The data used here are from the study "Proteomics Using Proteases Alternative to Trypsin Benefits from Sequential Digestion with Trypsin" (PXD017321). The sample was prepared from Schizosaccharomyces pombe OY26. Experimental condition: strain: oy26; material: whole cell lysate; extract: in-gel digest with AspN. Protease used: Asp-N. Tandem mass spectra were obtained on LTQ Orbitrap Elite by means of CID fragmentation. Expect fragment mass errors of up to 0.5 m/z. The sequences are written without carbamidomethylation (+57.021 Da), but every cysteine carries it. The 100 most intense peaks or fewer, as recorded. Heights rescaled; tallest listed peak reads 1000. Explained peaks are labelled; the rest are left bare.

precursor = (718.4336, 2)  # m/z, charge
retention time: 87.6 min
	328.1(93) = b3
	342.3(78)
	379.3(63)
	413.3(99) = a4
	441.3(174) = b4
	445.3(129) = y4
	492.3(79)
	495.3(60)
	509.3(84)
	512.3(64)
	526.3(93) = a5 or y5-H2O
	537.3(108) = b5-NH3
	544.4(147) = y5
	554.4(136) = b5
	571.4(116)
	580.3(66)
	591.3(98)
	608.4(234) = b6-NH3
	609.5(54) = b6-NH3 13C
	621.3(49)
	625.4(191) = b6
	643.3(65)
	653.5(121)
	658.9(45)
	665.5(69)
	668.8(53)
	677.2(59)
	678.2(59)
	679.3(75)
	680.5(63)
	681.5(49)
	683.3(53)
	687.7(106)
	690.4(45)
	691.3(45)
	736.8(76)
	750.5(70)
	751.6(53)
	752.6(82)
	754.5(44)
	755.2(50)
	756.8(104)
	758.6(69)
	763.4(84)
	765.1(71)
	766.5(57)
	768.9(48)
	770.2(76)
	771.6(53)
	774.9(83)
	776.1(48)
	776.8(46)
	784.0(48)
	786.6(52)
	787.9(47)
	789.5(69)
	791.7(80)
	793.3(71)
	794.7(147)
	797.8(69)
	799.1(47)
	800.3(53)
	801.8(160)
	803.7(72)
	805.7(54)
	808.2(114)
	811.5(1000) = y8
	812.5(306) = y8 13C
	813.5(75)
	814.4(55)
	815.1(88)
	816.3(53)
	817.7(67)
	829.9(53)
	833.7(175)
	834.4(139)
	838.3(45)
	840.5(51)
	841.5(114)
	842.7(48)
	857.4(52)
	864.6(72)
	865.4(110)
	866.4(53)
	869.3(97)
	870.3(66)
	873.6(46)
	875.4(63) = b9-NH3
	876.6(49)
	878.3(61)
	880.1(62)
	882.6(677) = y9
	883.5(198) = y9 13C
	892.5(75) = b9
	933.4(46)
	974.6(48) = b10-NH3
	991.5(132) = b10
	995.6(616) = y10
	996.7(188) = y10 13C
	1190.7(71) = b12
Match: VNNIIAPAVVKANL 0.99
Theoretical neutral mass: 1434.8558 Da
Share of listed intensity explained: 47%
Bond coverage: 7 of 13
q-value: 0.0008
Measured neutral mass: 1434.853 Da
Cleavage: one end was not made by the enzyme
Order not fixed by the main ion series: V1-N3, P7-V9, K11-A12, N13-L14